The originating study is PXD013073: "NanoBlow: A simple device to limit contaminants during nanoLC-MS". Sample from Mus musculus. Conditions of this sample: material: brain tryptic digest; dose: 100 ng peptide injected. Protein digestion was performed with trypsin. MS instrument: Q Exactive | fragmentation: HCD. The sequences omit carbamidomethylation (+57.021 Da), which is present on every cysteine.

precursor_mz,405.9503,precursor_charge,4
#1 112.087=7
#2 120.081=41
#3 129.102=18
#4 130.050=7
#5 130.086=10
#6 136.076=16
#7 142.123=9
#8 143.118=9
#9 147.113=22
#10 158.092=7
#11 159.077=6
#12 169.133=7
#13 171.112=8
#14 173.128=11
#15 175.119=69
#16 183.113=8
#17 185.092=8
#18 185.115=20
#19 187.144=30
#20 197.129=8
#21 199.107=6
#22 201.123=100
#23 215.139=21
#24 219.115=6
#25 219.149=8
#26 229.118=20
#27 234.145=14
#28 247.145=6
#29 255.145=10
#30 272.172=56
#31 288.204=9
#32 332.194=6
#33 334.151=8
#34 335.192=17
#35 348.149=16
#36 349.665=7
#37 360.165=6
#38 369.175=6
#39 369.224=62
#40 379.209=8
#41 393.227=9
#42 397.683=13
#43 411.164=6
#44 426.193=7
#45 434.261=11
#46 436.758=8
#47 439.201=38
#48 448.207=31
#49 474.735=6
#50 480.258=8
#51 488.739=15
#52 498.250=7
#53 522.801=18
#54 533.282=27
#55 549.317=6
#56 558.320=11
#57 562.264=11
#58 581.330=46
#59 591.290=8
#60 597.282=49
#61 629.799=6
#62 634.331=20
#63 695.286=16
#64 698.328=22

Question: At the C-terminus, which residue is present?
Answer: R, that is, arginine.

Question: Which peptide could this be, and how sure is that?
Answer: ASHDFHVTVEEPPR (confident)

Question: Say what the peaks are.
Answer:
175.119 y1
369.224 y3
272.172 y2
120.081 F immonium
439.201 b8-H2O++
448.207 b8++
185.115 y3++
348.149 b6++
695.286 b6
488.739 b9-H2O++
397.683 b7++
562.264 b10++
255.145 y2-NH3
480.258 y4-H2O
158.092 y1-NH3
112.087 R-NH3 immonium
411.164 b4
159.077 b2